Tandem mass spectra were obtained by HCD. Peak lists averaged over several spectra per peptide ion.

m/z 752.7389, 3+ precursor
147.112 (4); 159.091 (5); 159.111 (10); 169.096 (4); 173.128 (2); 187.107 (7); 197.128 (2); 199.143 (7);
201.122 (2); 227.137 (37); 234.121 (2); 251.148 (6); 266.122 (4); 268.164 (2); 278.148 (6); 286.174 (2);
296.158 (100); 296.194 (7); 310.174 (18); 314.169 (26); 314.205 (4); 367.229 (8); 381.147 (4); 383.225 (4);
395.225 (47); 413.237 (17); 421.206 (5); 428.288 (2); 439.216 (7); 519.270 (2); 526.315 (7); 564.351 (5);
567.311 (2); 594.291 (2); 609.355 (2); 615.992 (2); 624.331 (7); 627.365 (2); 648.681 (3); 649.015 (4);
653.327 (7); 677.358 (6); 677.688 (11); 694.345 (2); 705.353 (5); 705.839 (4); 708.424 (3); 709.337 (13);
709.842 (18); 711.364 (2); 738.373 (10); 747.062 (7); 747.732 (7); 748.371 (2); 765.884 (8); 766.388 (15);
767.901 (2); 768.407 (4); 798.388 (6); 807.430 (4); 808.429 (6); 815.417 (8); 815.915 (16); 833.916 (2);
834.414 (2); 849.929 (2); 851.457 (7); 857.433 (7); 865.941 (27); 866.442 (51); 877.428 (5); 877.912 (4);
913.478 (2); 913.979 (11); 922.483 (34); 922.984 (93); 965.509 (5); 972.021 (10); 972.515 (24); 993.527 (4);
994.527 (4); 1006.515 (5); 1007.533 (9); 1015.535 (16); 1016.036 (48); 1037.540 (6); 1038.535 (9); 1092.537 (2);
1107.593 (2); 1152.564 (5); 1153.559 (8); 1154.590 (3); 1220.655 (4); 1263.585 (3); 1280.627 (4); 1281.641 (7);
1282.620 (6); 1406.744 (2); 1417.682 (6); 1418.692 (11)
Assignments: 147.112 y1 +K | 310.174 y2 +Y | 439.216 y3 +E | 567.311 y4 +K | 624.331 y5 +G | 738.373 y6 +N | 851.457 y7 +L | 1037.540 y8 +W | 519.270 y8++ | 1152.564 y9 +D | 1280.627 y10 +Q | 1417.682 y11 +H | 709.337 y11++ | 765.884 y12++ +L | 815.417 y13++ +V | 865.941 y14++ +T | 922.483 y15++ +L | 972.021 y16++ +V | 1015.535 y17++ +S | 677.358 y17+++ | 227.137 b2 +V(+27.99)V | 314.169 b3 +S | 413.237 b4 +V | 526.315 b5 +L | 627.365 b6 +T | 421.206 y3-H2O | 1263.585 y10-NH3 | 857.433 y14-NH3++ | 913.478 y15-H2O++ | 296.158 b3-H2O | 395.225 b4-H2O | 609.355 b6-H2O | 708.424 b7-H2O | 808.429 b14-NH3++ | 965.509 b17-NH3++ | 199.143 a2 | 286.174 a3 | 747.062 precursor-NH3+++ | 159.111 VS-CO internal | 169.096 VS-H2O internal | 173.128 TV-CO internal | 187.107 VS internal | 201.122 TV internal | 251.148 LH internal | 266.122 HQ internal | 296.194 VLT-H2O internal | 314.205 VLT internal | 381.147 HQD internal | 159.091 imm. W | 677.688 y17+++ 13C | 709.842 y11++ 13C | 815.915 y13++ 13C | 866.442 y14++ 13C
ID: V(+27.99)VSVLTVLHQDWLNGKEYK
Chance of being right: 0.99
Cleavages seen: 17 of 18
Residues the ladder does not order: V1-V2